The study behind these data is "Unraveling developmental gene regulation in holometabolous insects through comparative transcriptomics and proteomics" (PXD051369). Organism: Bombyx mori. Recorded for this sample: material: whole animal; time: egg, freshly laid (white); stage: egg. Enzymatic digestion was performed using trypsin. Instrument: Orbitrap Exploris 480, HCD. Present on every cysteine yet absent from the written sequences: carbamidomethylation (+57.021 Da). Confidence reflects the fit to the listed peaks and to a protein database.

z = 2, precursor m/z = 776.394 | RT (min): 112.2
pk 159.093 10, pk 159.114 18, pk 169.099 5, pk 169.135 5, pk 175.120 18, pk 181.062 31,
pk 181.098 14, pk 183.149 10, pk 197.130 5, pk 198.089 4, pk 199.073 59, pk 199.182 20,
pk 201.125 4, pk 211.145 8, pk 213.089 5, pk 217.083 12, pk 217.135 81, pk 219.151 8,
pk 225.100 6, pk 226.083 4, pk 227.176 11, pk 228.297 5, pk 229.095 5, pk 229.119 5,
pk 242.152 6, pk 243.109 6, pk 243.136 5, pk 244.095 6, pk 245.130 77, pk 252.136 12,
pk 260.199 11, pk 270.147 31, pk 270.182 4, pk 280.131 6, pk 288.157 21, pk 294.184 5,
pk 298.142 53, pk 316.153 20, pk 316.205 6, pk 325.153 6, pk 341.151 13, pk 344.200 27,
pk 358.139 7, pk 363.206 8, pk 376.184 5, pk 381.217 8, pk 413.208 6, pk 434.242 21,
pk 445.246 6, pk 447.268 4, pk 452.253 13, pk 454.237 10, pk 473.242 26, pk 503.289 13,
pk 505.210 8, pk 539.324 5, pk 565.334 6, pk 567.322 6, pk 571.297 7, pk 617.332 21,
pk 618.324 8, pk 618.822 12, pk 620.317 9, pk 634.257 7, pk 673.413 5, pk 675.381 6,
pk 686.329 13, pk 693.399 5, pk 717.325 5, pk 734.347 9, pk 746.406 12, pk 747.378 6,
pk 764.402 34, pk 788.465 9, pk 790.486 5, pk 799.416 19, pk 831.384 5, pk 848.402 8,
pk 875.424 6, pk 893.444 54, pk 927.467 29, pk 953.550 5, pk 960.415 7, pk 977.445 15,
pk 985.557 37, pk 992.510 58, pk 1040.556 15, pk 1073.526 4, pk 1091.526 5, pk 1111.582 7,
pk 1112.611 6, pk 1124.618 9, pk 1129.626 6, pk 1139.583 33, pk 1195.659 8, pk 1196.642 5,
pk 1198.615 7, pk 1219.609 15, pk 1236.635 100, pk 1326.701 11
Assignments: 199.073 -> b2-H2O; 217.083 -> b2; 260.199 -> y2; 288.157 -> a3; 298.142 -> b3-H2O; 316.153 -> b3; 344.200 -> int VPF; 358.139 -> int NNE; 413.208 -> b4; 473.242 -> int PFVE; 503.289 -> y4; 505.210 -> int EFNN; 617.332 -> y5; 618.822 -> y10(2+); 620.317 -> int PFVEF; 747.378 -> y6-NH3; 764.402 -> y6; 893.444 -> y7; 992.510 -> y8; 1139.583 -> y9; 1219.609 -> y10-NH3; 1236.635 -> y10
Assignment: [+42.0106]-SSVPFVEFNNELK (confidence 99%)
Modifications: acetylation on the N-terminus; Molecular formula: C71H106N16O23; Monoisotopic mass: 1550.7617 Da; Intensity explained: 41%; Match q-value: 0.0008; From protein: NADP-dependent oxidoreductase domain-containing protein (A0A8R1WG51)